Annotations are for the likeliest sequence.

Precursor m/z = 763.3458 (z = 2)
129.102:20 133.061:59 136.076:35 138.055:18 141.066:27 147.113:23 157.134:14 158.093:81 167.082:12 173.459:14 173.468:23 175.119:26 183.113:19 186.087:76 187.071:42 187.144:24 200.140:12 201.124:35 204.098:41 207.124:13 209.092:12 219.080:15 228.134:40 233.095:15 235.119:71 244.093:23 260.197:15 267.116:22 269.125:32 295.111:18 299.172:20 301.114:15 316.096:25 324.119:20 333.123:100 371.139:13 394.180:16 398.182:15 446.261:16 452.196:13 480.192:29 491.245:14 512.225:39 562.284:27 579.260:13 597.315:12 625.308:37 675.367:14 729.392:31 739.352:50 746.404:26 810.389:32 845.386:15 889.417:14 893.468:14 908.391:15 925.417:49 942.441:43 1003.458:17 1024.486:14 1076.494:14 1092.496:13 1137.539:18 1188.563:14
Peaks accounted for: 562.284 y(5) | 746.404 y(7) | 147.113 y(1) | 129.102 y(1)-H2O | 1137.539 y(10) | 233.095 a(2) | 893.468 y(8) | 675.367 y(6) | 491.245 y(4) | 371.139 b(3)-H2O
Call: EMQDEFALASQEK - 0.90
PTMs: none
Molecular formula: C64H100N16O25S
Calculated monoisotopic mass: 1524.6766 Da
Explained intensity: 11%
Cleavages seen: 7 of 12
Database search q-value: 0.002
Residues whose order the peaks leave open: E1-Q3, D4-E5, S10-E12

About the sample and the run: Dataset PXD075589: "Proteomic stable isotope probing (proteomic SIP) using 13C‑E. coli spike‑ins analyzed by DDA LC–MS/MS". Sample details: organism: mouse gut microbiome with Escherichia coli spike-in; material: feces peptides spiked with E. coli peptides; treatment: 13C-labeled E. coli peptide spike-in; dose: 2 atom% 13C. Digestion enzyme: trypsin. MS2 spectra: HCD, acquired on Orbitrap Fusion.